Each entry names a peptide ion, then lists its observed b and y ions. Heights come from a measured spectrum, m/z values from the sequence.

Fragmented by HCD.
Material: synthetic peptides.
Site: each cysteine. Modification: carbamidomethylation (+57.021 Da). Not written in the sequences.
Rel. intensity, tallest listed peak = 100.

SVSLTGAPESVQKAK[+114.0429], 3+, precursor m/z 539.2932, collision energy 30
```
m=187.108 h=41.0 b2
m=261.156 h=13.0 y1
m=274.140 h=15.0 b3
m=294.677 h=2.0 y4 2+
m=332.193 h=10.0 y2
m=387.224 h=2.0 b4
m=452.248 h=4.0 y7 2+
m=460.288 h=19.0 y3
m=488.271 h=2.0 b5
m=500.775 h=100.0 y8 2+
m=536.293 h=10.0 y9 2+
m=564.804 h=5.0 y10 2+
m=588.346 h=26.0 y4
m=615.328 h=15.0 y11 2+
m=616.330 h=5.0 b7
m=671.870 h=3.0 y12 2+
m=687.415 h=10.0 y5
m=715.386 h=9.0 y13 2+
m=774.447 h=25.0 y6
m=842.425 h=2.0 b9
m=903.489 h=11.0 y7
m=1000.542 h=62.0 y8
m=1071.579 h=2.0 y9
m=1128.601 h=5.0 y10
m=1229.648 h=2.0 y11
```

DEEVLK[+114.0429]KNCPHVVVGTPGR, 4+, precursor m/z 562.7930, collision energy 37
```
m=165.100 h=15.0 y3 2+
m=175.119 h=24.0 y1
m=232.140 h=8.0 y2
m=245.077 h=17.0 b2
m=329.193 h=76.0 y3
m=374.119 h=19.0 b3
m=430.241 h=13.0 y4
m=461.267 h=19.0 y9 2+
m=473.188 h=7.0 b4
m=487.262 h=82.0 y5
m=509.793 h=19.0 y10 2+
m=586.331 h=76.0 y6
m=589.809 h=8.0 y11 2+
m=646.830 h=23.0 y12 2+
m=685.399 h=100.0 y7
m=710.878 h=6.0 y13 2+
m=732.849 h=11.0 b11 2+
m=782.383 h=6.0 b12 2+
m=784.468 h=41.0 y8
m=921.526 h=11.0 y9
m=1018.579 h=29.0 y10
```

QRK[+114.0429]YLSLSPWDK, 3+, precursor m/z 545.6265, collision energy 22
```
m=147.113 h=8.0 y1
m=262.140 h=5.0 y2
m=264.156 h=2.0 b3 2+
m=273.140 h=3.0 y4 2+
m=285.167 h=2.0 b2
m=316.656 h=6.0 y5 2+
m=345.688 h=10.0 b4 2+
m=373.198 h=5.0 y6 2+
m=402.230 h=57.0 b5 2+
m=416.714 h=5.0 y7 2+
m=445.746 h=27.0 b6 2+
m=448.219 h=4.0 y3
m=473.256 h=6.0 y8 2+
m=502.288 h=32.0 b7 2+
m=545.272 h=88.0 y4
m=632.304 h=76.0 y5
m=675.856 h=3.0 y10 2+
m=687.370 h=3.0 b10 2+
m=690.368 h=10.0 b4
m=744.883 h=4.0 b11 2+
m=745.388 h=49.0 y6
m=753.907 h=3.0 y11 2+
m=803.452 h=11.0 b5
m=832.420 h=100.0 y7
m=890.484 h=3.0 b6
m=945.504 h=15.0 y8
m=1003.568 h=2.0 b7
```

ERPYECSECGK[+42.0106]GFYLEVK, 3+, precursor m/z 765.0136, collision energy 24
```
m=147.113 h=20.0 y1
m=246.181 h=18.0 y2
m=286.151 h=7.0 b2
m=375.224 h=14.0 y3
m=488.308 h=13.0 y4
m=513.287 h=6.0 y8 2+
m=526.211 h=6.0 b8 2+
m=541.798 h=4.0 y9 2+
m=606.226 h=6.0 b9 2+
m=621.813 h=37.0 y10 2+
m=651.371 h=22.0 y5
m=675.310 h=14.0 b5
m=719.790 h=28.0 b11 2+
m=748.301 h=13.0 b12 2+
m=798.440 h=17.0 y6
m=809.866 h=12.0 y13 2+
m=821.835 h=14.0 b13 2+
m=835.340 h=6.0 b6
m=855.461 h=100.0 y7
m=903.367 h=4.0 b14 2+
m=922.372 h=13.0 b7
m=959.909 h=13.0 b15 2+
m=1004.445 h=15.0 y16 2+
m=1024.430 h=6.0 b16 2+
m=1025.567 h=14.0 y8
m=1051.415 h=34.0 b8
m=1082.588 h=37.0 y9
m=1242.619 h=23.0 y10
m=1268.467 h=5.0 b10
```